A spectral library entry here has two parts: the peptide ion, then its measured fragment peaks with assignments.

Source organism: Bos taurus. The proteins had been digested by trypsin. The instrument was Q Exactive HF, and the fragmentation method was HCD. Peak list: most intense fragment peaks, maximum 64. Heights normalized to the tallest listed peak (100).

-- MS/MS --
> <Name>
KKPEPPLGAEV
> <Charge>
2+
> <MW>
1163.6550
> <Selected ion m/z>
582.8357
mz|Height|Annotation
110.072|42|
118.086|18|y1
120.081|46|
129.065|17|
129.103|81|
130.087|32|
136.075|17|
147.113|80|
159.077|31|
169.133|17|
175.120|36|
183.113|42|
187.072|21|
191.118|37|
200.140|62|
201.087|24|
201.123|14|
218.151|72|
219.114|73|
221.130|15|
227.102|26|
228.137|15|
229.119|95|y2-18
251.150|19|
257.198|24|b2
258.109|15|GAE internal
265.119|37|
274.104|21|
304.162|19|
306.156|23|
324.167|62|
365.219|90|PPLG internal
366.182|100|
397.257|22|
424.256|15|b8^2+
437.256|30|
459.774|34|b9^2+
468.248|41|
483.295|37|b4
484.291|17|
512.285|21|
518.270|15|
524.294|21|b10^2+
541.759|22|
550.764|21|
565.302|28|
573.762|16|
585.323|14|y6
603.300|17|
662.359|24|
682.375|98|y7
692.448|17|
790.478|29|b7
791.395|31|
808.418|19|
821.355|14|
847.510|32|b8
872.423|16|
908.460|18|y9
918.548|64|b9
926.423|15|
935.383|16|
936.380|43|
1047.578|31|b10
ID confidence: very high

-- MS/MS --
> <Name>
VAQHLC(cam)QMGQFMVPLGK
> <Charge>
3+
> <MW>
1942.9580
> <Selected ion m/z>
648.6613
mz|Height|Annotation
110.071|21|immonium H
120.081|76|immonium F
129.102|19|y1-18
136.076|24|
145.097|9|
147.113|21|y1
155.081|12|
159.091|25|
165.103|23|
171.149|10|
173.092|15|
173.129|10|
175.119|26|
186.088|11|
187.072|14|
199.145|10|
201.123|20|
204.134|17|y2
221.131|10|
231.115|9|
246.154|16|
249.125|16|
259.109|10|
276.134|45|
277.118|11|
302.151|18|
316.114|19|
333.193|33|
337.183|10|
375.195|18|
414.271|48|y4
423.205|9|
444.225|10|
448.252|9|
462.237|10|
504.319|13|
513.339|9|y5
539.287|11|
549.311|12|b5
563.311|20|
585.314|20|
585.809|21|
587.277|91|
644.383|8|y6
676.396|13|
700.362|36|
701.364|50|
741.425|13|
747.433|28|
786.444|8|
791.442|10|y7
837.403|13|b7
838.428|10|
840.447|8|
847.433|46|
848.432|100|
907.468|42|
958.469|11|
959.467|22|
969.489|11|
975.481|11|
976.493|33|
1020.550|10|
1123.557|20|
ID confidence: very high

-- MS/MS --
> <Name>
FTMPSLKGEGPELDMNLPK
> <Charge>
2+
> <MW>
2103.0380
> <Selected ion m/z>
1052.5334
mz|Height|Annotation
110.071|12|
129.102|13|y1-18
147.113|13|y1
175.120|11|
221.131|8|a2
226.157|18|y2-18
227.497|12|
230.115|7|
231.115|17|b2-18
237.136|8|
242.152|8|
244.166|100|y2
249.126|16|b2
254.152|17|
272.162|14|
280.165|10|PSL-18 internal
285.138|8|
298.177|8|PSL internal
357.249|12|y3
362.152|14|b3-18
369.222|10|
373.206|10|
426.269|15|
598.341|8|
602.337|10|y5
612.330|9|
751.870|8|b14^2+
813.389|7|
862.954|20|y16^2+
863.451|27|y16^2+ isotope
928.482|8|y17^2+
991.502|7|b9
1009.499|7|
1030.493|7|b10-18
1034.518|14|
1035.496|26|
1044.000|8|parent-17^2+
1044.517|15|
1113.570|11|y10
1123.567|16|
1124.556|8|
1136.650|15|
1184.607|9|
1273.704|20|
1285.529|8|
1299.624|30|y12
1358.696|9|
1359.728|8|
1368.662|10|
1427.727|15|y13
1464.737|7|
1481.738|17|
1490.728|14|
1500.770|7|
1502.719|7|b14
1604.838|12|
1719.849|7|
1724.888|10|y16
1731.827|8|
1748.698|14|
1749.670|11|
1860.884|8|b17
1861.882|12|b17 isotope
1862.759|8|
ID confidence: high

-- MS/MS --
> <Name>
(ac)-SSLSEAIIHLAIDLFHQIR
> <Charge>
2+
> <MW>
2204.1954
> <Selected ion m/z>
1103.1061
mz|Height|Annotation
110.071|24|immonium H
155.071|32|
159.092|11|
175.119|13|y1
199.072|11|b2-18
217.133|20|
244.092|11|
245.128|15|
251.150|13|IH internal
261.091|14|
288.120|14|SEA internal
312.155|17|b3-18
330.166|30|b3
359.171|18|
376.116|13|
399.188|22|b4-18
417.199|18|b4
422.241|10|
473.214|18|
474.199|10|
528.228|55|b5-18
537.266|18|
546.239|28|b5
553.323|11|y4
599.262|16|b6-18
617.276|89|b6
642.270|9|
659.291|12|
660.285|10|
674.324|27|
681.883|17|y11^2+
682.383|18|y11^2+ isotope
700.391|8|y5
730.358|38|b7
738.424|9|y12^2+
745.362|17|
813.471|42|y6
814.487|15|
832.394|54|
928.495|24|y7
945.479|27|
980.503|27|b9
984.503|10|
1041.583|23|y8
1042.602|11|
1093.588|18|b10
1094.597|23|parent-17^2+
1112.619|80|y9
1115.582|29|
1164.620|17|b11
1225.705|60|y10
1227.680|9|
1244.629|17|
1358.709|8|
1362.762|100|y11
1364.748|16|a13
1392.748|10|b13
1475.847|60|y12
1588.919|19|y13
1616.800|10|
1659.974|12|y14
1829.925|8|
1830.938|12|
1967.968|10|
ID confidence: very high